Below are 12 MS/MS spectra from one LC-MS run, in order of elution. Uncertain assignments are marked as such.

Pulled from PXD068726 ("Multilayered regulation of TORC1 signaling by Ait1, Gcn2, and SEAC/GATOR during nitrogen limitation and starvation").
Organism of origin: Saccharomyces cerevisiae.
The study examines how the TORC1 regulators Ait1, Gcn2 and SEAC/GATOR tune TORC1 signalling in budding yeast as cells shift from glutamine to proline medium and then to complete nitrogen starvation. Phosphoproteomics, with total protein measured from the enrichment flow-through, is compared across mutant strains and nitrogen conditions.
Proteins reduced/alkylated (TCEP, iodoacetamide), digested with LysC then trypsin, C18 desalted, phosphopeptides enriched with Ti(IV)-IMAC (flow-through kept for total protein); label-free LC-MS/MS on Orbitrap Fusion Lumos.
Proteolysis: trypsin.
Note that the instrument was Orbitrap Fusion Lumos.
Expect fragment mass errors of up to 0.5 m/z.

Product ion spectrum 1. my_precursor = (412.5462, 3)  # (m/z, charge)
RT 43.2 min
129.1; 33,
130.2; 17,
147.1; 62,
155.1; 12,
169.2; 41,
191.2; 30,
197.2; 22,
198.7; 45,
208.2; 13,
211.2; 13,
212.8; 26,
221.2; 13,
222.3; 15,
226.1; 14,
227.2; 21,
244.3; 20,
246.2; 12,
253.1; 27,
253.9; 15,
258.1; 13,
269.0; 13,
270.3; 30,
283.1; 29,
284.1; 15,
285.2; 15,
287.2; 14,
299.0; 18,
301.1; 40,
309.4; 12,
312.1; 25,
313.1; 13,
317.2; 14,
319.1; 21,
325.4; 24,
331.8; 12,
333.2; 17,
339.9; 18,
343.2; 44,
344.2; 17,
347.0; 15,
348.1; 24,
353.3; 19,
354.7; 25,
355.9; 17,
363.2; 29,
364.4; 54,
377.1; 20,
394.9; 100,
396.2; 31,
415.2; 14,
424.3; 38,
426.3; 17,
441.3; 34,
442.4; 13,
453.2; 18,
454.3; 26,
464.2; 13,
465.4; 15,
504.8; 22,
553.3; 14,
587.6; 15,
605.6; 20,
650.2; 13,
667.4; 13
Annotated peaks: no assignments
Possible identities: no confident match

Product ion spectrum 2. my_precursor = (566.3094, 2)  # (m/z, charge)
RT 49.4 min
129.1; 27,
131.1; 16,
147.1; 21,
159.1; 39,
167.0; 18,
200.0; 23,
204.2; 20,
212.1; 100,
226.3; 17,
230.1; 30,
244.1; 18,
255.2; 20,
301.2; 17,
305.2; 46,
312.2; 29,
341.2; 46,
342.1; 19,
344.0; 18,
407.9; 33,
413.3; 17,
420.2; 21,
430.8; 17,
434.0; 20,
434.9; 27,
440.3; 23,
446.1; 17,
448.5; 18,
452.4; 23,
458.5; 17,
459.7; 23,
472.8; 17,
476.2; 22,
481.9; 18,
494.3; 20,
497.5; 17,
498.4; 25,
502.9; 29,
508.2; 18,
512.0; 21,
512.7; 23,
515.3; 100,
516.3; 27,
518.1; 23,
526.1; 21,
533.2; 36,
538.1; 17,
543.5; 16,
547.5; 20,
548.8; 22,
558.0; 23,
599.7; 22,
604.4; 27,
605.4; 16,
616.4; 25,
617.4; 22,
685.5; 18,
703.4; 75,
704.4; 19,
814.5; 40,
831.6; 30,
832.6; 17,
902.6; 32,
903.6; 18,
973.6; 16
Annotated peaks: 533.2 [y5], 604.4 [y6 +A], 413.3 [b4], 341.2 [y3-H2O], 159.1 [a2]
Possible identities:
1. (+42.01)-SGIIDASSALR - 0.40
2. FRSHASGNKK - 0.10

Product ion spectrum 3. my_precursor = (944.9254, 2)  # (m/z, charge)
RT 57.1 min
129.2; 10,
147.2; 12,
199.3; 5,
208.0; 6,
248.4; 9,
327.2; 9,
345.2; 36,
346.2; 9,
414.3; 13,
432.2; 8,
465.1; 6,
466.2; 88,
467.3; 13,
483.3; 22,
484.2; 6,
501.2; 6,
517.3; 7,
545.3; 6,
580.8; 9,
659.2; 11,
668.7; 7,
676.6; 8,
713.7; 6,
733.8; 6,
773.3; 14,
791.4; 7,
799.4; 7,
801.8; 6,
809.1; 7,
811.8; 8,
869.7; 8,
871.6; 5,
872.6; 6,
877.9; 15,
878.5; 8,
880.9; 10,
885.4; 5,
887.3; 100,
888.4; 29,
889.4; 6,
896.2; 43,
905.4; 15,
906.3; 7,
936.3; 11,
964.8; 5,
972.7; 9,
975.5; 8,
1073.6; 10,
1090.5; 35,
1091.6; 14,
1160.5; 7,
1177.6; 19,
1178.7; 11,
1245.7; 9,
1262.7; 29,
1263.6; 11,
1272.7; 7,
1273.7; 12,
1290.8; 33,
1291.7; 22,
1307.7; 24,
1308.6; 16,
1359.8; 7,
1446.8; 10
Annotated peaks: 147.2 [y1 +K], 345.2 [y3 +PT], 799.4 [y7], 432.2 [b4], 545.3 [b5 +I], 773.3 [b7 +NN], 975.5 [b9 +DS], 1090.5 [b10 +D], 1177.6 [b11 +S], 1290.8 [b12 +L], 327.2 [y3-H2O], 1160.5 [b11-NH3], 1272.7 [b12-H2O], 129.2 [a1], 517.3 [a5], 414.3 [y4-H3PO4 or b4-H2O], 896.2 [precursor-H3PO4^2+], 936.3 [precursor-H2O^2+], 1091.6 [b10 isotope], 1178.7 [b11 isotope], 1291.7 [b12 isotope]
Possible identities:
1. RSSTINNDSDSLSS(+79.97)PTK - 0.90
2. RSSTINNDSDSLS(+79.97)SPTK - 0.05

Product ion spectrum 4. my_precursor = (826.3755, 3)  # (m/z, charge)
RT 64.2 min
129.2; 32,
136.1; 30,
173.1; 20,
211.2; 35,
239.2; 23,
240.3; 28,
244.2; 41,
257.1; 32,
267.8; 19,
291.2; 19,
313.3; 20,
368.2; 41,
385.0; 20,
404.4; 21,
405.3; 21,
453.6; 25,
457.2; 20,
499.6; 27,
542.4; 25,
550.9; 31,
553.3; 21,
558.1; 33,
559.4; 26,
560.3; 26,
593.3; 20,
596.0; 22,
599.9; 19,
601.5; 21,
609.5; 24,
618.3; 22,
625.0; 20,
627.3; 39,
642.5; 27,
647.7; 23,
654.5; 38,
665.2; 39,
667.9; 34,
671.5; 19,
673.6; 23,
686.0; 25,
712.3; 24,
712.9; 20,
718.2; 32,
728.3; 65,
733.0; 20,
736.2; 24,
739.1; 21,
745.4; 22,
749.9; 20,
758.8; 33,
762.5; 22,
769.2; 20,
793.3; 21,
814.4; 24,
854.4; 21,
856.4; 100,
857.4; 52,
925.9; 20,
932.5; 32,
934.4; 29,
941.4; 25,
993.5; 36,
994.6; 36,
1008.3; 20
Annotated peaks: no assignments
Possible identities: no peptide assigned

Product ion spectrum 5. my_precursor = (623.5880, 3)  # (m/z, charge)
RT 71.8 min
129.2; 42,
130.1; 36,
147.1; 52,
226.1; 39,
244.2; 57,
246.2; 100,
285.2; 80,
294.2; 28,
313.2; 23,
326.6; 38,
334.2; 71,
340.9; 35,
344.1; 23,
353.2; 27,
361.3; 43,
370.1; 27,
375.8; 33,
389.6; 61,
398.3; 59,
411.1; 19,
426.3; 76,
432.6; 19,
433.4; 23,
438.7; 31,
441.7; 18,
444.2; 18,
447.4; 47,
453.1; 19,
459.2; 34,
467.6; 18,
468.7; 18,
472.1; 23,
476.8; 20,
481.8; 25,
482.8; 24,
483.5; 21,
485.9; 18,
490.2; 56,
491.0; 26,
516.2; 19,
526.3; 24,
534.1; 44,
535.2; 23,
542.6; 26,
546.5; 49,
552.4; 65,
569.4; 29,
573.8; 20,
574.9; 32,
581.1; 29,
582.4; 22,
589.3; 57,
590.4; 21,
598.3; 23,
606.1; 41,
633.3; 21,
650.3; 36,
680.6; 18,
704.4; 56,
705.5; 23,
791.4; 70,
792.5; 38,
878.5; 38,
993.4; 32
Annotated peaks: 147.1 [y1 +K], 246.2 [y2 +V], 361.3 [y3 +D], 490.2 [y4 +E], 589.3 [y5 +V], 704.4 [y6 +D], 791.4 [y7 +S], 878.5 [y8 +S], 993.4 [y9 +D], 244.2 [b2 +RS], 411.1 [b3 +S(+79.97)], 438.7 [b7^2+], 226.1 [b2-H2O], 313.2 [b3-H3PO4], 426.3 [b4-H3PO4], 650.3 [b6-H3PO4], 447.4 [b8-H3PO4^2+], 129.2 [a1 or y1-H2O], 590.4 [y5 isotope], 705.5 [y6 isotope], 792.5 [y7 isotope]
Possible identities:
1. RSS(+79.97)IGS(+79.97)QDSSDVEDVK - 0.55
2. RS(+79.97)SIGS(+79.97)QDSSDVEDVK - 0.40

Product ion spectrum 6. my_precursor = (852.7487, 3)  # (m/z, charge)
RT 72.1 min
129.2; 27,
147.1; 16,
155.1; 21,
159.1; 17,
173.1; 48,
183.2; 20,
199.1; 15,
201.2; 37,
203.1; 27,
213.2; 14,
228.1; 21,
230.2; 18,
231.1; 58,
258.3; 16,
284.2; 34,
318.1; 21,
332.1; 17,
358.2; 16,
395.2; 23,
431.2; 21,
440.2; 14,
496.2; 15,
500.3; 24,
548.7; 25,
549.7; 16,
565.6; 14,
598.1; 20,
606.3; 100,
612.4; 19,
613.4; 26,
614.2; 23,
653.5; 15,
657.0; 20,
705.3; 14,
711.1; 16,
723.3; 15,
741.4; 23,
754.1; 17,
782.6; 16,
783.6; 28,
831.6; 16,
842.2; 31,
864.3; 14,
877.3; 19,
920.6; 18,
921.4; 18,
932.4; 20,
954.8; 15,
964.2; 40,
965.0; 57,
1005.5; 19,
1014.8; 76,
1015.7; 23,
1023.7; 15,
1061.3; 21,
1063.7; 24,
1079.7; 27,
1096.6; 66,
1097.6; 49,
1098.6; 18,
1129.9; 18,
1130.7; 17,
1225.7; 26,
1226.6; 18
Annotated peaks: 147.1 [y1 +K], 318.1 [y3 +GN], 598.1 [y5 +S(+79.97)I], 201.2 [b2 +EA], 741.4 [y7-H3PO4], 1096.6 [y10-H3PO4], 1225.7 [y11-H3PO4], 920.6 [y17-H3PO4^2+], 964.2 [y18-H3PO4^2+], 1129.9 [y21-H3PO4^2+], 284.2 [b3-H2O], 173.1 [a2], 431.2 [y4 or b4], 500.3 [y5-H3PO4 or y9-H3PO4^2+], 613.4 [y6-H3PO4 or y11-H3PO4^2+], 1014.8 [b19-H3PO4^2+ or y19-H3PO4^2+], 1063.7 [b19^2+ or y19^2+], 1226.6 [y11-H3PO4 isotope]
Possible identities:
1. EATETSSAVQTKEPEEKIS(+79.97)IGNK - 0.99

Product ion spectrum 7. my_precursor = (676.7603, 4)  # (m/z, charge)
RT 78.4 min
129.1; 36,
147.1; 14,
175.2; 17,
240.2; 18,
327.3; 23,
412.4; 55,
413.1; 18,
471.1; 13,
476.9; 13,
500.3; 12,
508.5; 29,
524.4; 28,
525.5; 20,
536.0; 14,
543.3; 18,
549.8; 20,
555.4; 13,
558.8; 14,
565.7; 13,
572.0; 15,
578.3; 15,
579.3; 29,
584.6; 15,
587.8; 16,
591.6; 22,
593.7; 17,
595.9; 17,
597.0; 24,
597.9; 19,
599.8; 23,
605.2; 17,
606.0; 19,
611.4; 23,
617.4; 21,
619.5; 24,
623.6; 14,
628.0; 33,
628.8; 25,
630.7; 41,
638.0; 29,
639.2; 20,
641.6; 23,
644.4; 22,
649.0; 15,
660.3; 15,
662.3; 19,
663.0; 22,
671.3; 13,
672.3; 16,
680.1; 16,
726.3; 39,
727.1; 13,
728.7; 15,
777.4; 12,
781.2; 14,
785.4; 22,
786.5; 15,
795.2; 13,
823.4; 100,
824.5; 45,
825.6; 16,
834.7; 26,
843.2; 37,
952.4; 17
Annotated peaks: 175.2 [y1 +R], 524.4 [y4 +VHL], 639.2 [y5 +D], 726.3 [y6 +S], 823.4 [y7 +P], 587.8 [b10^2+], 777.4 [b13^2+ +DS(+79.97)P], 412.4 [y7^2+ or b8-H3PO4^2+], 628.0 [b16^3+ or b17-H3PO4^3+], 834.7 [b14^2+ or y14^2+], 843.2 [y15-H3PO4^2+ or b15-H3PO4^2+], 727.1 [y6 isotope], 824.5 [y7 isotope]
Possible identities:
1. DADS(+79.97)HSDNDHDS(+79.97)PDNVPSDVHLR - 0.50
2. DADSHS(+79.97)DNDHDS(+79.97)PDNVPSDVHLR - 0.40
3. DADS(+79.97)HS(+79.97)DNDHDSPDNVPSDVHLR - 0.05

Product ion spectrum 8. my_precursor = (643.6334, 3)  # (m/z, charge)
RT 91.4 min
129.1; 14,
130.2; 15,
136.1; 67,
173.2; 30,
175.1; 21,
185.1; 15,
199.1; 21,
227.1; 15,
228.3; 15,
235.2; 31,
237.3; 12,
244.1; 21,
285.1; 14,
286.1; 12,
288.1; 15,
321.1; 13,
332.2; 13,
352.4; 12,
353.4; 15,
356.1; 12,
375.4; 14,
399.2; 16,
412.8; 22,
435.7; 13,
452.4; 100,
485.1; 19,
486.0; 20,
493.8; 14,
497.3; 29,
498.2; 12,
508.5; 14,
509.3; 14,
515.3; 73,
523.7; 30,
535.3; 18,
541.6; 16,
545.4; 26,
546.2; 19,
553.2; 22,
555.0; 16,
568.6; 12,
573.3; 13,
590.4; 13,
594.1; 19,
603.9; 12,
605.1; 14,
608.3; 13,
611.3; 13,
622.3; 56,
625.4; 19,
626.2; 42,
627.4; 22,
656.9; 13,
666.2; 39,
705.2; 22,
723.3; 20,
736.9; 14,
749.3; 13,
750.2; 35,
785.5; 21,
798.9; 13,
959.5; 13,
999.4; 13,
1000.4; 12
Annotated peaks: no assignments
Possible identities: no peptide assigned

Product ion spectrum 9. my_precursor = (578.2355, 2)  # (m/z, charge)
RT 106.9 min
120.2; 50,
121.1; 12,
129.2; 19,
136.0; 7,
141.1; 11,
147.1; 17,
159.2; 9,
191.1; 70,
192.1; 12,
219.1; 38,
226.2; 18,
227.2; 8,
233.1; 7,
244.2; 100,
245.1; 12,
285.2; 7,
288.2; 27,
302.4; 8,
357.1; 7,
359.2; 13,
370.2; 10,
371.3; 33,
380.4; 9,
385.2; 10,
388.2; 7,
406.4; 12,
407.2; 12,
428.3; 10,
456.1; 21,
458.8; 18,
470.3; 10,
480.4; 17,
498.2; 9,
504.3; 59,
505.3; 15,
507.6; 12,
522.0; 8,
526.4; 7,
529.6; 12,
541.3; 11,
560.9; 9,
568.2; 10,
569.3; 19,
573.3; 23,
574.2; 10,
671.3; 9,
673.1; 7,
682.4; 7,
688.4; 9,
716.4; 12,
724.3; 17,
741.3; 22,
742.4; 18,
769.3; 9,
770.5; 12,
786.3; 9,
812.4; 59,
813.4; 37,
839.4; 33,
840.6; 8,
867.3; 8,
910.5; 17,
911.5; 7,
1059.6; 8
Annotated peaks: 147.1 [y1 +K], 244.2 [y2 +P], 407.2 [y3 +Y], 504.3 [y4 +P], 671.3 [y5 +S(+79.97)], 219.1 [b2 +FA], 129.2 [y1-H2O], 226.2 [y2-H2O], 573.3 [y5-H3PO4], 839.4 [y7-H3PO4], 910.5 [y8-H3PO4], 288.2 [b3-H3PO4], 191.1 [a2], 569.3 [precursor-H2O^2+], 136.0 [Imm-Y], 505.3 [y4 isotope], 574.2 [y5-H3PO4 isotope], 840.6 [y7-H3PO4 isotope]
Possible identities:
1. FAS(+79.97)VS(+79.97)PYPK - 0.99

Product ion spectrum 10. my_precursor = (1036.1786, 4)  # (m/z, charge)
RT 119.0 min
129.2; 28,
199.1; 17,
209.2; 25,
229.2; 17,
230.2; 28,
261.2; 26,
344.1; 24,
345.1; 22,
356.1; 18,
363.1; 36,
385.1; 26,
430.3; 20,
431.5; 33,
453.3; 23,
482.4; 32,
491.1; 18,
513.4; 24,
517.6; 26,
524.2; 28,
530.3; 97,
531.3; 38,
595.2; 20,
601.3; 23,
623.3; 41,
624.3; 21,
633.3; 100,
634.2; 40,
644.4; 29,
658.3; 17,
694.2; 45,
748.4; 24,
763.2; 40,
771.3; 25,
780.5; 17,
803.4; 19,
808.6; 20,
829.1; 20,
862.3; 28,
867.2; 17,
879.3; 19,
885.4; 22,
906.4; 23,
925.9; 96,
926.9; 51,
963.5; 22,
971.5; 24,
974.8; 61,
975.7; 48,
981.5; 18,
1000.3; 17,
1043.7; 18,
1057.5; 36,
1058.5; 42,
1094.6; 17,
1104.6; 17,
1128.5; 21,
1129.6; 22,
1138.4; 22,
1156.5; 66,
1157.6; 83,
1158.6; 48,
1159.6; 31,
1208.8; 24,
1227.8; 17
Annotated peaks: 633.3 [y6], 748.4 [y7 +D], 1104.6 [y10 +ENL], 453.3 [b4], 524.2 [b5 +A], 623.3 [b6 +V], 694.2 [b7 +A], 981.5 [b10 +SVT], 491.1 [b10^2+], 129.2 [y1-H2O], 344.1 [y3-H2O], 780.5 [y15-H3PO4^2+], 595.2 [a6], 963.5 [b19^2+ or b10-H2O], 624.3 [b6 isotope], 634.2 [y6 isotope]
Possible identities:
1. DHEAAVASVTAADNDDPMDIDDTDADT(+79.97)DAENLDPSSQSK - 0.35
2. DHEAAVAS(+79.97)VTAADNDDPMDIDDTDADTDAENLDPSSQSK - 0.35
3. DHEAAVASVTAADNDDPMDIDDT(+79.97)DADTDAENLDPSSQSK - 0.10
4. DHEAAVASVT(+79.97)AADNDDPMDIDDTDADTDAENLDPSSQSK - 0.05

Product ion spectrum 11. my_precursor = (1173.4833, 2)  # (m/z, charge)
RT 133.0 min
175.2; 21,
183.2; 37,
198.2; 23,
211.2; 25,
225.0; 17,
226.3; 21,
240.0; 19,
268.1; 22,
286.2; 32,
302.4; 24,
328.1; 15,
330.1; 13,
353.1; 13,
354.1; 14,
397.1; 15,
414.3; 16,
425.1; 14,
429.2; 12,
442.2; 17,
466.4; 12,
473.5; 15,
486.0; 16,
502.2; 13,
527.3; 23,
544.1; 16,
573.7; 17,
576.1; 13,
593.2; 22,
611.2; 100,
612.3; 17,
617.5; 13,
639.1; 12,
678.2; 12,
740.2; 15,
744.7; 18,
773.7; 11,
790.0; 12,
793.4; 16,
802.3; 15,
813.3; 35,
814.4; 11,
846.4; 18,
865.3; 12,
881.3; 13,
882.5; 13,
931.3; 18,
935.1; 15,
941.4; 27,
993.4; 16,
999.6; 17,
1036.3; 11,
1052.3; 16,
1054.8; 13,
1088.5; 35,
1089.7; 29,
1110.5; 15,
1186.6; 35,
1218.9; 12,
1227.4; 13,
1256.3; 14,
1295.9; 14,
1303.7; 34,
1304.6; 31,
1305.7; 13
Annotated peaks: 175.2 [y1 +R], 611.2 [y5], 813.3 [y7 +SD], 941.4 [y8 +Q], 1088.5 [y9 +F], 1303.7 [y11 +SQ], 593.2 [y5-H2O], 198.2 [b3-H2O], 846.4 [b9-H3PO4], 502.2 [a5], 612.3 [y5 isotope], 814.4 [y7 isotope], 1304.6 [y11 isotope]
Possible identities:
1. GSAFS(+79.97)PDDSVSQFQSDGFMTR - 0.65
2. GS(+79.97)AFSPDDSVSQFQSDGFMTR - 0.10
3. GSAFSPDDS(+79.97)VSQFQSDGFMTR - 0.10

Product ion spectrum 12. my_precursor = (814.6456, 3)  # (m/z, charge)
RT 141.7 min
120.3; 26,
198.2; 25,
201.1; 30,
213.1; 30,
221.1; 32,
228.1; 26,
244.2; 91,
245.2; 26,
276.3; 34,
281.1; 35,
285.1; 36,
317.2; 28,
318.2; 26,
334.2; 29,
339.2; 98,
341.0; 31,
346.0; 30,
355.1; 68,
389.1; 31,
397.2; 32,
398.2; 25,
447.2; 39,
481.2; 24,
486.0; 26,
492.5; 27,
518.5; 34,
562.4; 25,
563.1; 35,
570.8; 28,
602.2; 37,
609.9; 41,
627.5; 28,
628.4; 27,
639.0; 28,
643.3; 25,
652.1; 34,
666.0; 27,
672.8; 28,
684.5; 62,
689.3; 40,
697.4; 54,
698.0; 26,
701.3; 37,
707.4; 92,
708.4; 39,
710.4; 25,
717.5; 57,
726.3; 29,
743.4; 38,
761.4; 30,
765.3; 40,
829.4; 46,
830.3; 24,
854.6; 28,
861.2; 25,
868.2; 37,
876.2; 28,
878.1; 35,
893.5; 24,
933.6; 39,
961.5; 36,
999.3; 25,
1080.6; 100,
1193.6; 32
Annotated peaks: 276.3 [y2 +TR], 829.4 [y7], 743.4 [b13^2+], 198.2 [b3-H2O], 961.5 [b18-H3PO4^2+], 627.5 [y5 or b6], 120.3 [Imm-F], 830.3 [y7 isotope]
Possible identities:
1. GSAFS(+79.97)PDDSVS(+79.97)QFQSDGFM(+15.99)TR - 0.20
2. GSAFS(+79.97)PDDS(+79.97)VSQFQSDGFM(+15.99)TR - 0.10
3. GSAFSPDDS(+79.97)VS(+79.97)QFQSDGFM(+15.99)TR - 0.10
4. GS(+79.97)AFS(+79.97)PDDSVSQFQSDGFM(+15.99)TR - 0.05